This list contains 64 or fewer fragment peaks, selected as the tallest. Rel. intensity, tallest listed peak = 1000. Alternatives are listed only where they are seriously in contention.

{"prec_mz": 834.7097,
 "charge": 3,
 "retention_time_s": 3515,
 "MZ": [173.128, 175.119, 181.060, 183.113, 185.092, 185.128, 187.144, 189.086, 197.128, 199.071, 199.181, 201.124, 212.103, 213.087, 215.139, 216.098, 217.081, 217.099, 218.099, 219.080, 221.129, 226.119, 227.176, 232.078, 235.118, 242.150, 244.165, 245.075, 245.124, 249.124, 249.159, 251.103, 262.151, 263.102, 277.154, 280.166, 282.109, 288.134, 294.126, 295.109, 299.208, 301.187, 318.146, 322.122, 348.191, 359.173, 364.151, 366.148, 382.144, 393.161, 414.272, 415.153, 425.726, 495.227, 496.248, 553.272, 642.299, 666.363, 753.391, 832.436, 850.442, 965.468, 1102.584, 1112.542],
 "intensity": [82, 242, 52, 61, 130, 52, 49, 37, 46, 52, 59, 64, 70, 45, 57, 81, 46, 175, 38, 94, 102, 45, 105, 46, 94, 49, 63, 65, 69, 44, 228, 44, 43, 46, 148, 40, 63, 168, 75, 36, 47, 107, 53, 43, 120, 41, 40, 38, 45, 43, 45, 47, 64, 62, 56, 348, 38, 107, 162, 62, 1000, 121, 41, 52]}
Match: IYAM[Oxidation]FTNTDESTFDPSIGAYSR 0.99
Formula: C110H160N26O39S
Calculated mass: 2501.1057 Da
Precursor mass error: +0.6 ppm
Intensity explained: 70%
Backbone bonds with an ion: 13 of 21
Neutral mass: 2501.107 Da
Residues whose order the peaks leave open: I1-Y2, T6-T12, A19-Y20
Identified fragments: 175.119: y1, 262.151: y2, 496.248: y4, 553.272: y5, 666.363: y6, 753.391: y7, 850.442: y8, 425.726: y8++, 965.468: y9, 1112.542: y10, 277.154: b2, 348.191: b3, 495.227: b4, 642.299: b5, 245.124: y2-NH3, 832.436: y8-H2O, 249.159: a2, 173.128: internal SI-CO, 183.113: internal SI-H2O, 185.092: internal PS, 189.086: internal ST, 199.071: internal TD-H2O, 201.124: internal SI, 213.087: internal DP, 216.098: internal TN, 217.081: internal TD, 219.080: internal AM[Oxidation], 221.129: internal FT-CO, 242.150: internal IGA, 245.075: internal DE, 249.124: internal FT, 251.103: internal YS, 263.102: internal FD, 295.109: internal M[Oxidation]F, 364.151: internal TFD, 366.148: internal AM[Oxidation]F, 382.144: internal YAM[Oxidation]

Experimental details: Protease for the digest: trypsin. MS2 fragmentation method: HCD.